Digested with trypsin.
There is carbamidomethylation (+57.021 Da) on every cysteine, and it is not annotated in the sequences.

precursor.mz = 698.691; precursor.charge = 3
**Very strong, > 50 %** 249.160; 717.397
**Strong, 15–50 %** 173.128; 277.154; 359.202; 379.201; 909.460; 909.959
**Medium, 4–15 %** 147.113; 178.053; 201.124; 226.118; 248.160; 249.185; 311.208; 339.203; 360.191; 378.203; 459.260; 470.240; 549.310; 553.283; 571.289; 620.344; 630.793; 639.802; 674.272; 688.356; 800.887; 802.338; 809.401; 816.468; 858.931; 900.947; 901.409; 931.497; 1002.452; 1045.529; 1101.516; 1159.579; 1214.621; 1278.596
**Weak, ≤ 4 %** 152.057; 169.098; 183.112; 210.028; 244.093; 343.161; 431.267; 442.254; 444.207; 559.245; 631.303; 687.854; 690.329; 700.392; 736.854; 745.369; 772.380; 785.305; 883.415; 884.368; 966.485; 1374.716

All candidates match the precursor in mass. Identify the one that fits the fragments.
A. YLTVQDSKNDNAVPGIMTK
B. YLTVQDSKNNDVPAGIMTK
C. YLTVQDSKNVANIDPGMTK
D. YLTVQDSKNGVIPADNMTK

Option B. In terms of matched b and y ions, the counts are 17 for A, 21 for B, 13 for C and 13 for D.

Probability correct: 99%
Assigned peaks: y1 (147.113), internal PA (169.098), internal TV-CO (173.128), internal TV-H2O (183.112), internal TV (201.124), internal PAG (226.118), internal QD (244.093), y2 (248.160), a2 (249.160), b2 (277.154), internal PAGI (339.203), internal VQD (343.161), y7++ (359.202), b3-H2O (360.191), b3 (378.203), y3 (379.201), internal TVQD (444.207), b4-H2O (459.260), internal PAGIM (470.240), y5 (549.310), y11-H2O++ (571.289), y6 (620.344), b11-H2O++ (630.793), b11++ (639.802), y13++ (687.854), y13++ 13C (688.356), y7 (717.397), y14-NH3++ (736.854), y14++ (745.369), y15-NH3++ (800.887), y15++ (809.401), y8 (816.468), y16++ (858.931), y17-NH3++ (900.947), y17++ (909.460), y17++ 13C (909.959), y9 (931.497), y10 (1045.529), y11 (1159.579), b11 (1278.596), y13 (1374.716)